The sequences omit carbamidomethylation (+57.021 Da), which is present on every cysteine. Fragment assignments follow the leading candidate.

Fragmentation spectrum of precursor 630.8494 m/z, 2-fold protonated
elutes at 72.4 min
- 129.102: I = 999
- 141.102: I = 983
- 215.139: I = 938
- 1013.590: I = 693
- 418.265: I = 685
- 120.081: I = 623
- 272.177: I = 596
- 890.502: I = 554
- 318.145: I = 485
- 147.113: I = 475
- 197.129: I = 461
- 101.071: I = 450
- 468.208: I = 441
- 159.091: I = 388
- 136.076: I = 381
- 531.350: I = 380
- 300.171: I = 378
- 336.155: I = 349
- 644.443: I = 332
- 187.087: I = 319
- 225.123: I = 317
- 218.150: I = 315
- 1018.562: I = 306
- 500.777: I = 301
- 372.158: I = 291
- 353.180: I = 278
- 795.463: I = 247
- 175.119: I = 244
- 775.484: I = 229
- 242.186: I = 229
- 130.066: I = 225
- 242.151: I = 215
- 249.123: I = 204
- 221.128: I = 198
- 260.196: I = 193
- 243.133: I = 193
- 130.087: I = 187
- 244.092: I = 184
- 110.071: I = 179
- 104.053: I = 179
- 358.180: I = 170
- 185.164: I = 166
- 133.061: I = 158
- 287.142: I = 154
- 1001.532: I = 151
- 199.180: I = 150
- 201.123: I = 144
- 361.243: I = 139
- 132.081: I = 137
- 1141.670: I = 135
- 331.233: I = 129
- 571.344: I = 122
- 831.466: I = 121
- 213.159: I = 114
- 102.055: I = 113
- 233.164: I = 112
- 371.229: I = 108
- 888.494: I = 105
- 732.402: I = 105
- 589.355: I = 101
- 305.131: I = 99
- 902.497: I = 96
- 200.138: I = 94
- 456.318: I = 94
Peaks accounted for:
y1 +K	147.11
y2 +A	218.15
y3 +L	331.23
y4 +S	418.27
y5 +L	531.35
y6 +L	644.44
y7 +M	775.48
y8 +D	890.50
y9 +Q	1018.56
b2 +EL	243.13
y1-H2O	129.10
y1-NH3	130.09
y2-H2O	200.14
y2-NH3	201.12
y9-NH3	1001.53
y9-H2O(2+)	500.78
b2-H2O	225.12
b3-H2O	353.18
b4-H2O	468.21
a1	102.06
a2	215.14
imm(Q)	101.07
imm(M)	104.05
Proposed peptide: ELQDMLLSLAK, 0.99
Mods: none
Theoretical neutral mass: 1259.6795 Da
Mass error: +3.7 ppm
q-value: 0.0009
Protein: Talin-2 (PSYICH_LOCUS14856, A0A9P0D632)
Observed mass: 1259.684 Da
Stretches of unproven order: E1-L2

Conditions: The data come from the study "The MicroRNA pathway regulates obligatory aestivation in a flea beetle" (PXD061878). The specimen is from Psylliodes chrysocephalus. Sample details: material: whole body, adult females (pool of 4). The proteins were cleaved with trypsin. Instrument used: Q Exactive. Fragmentation used: HCD.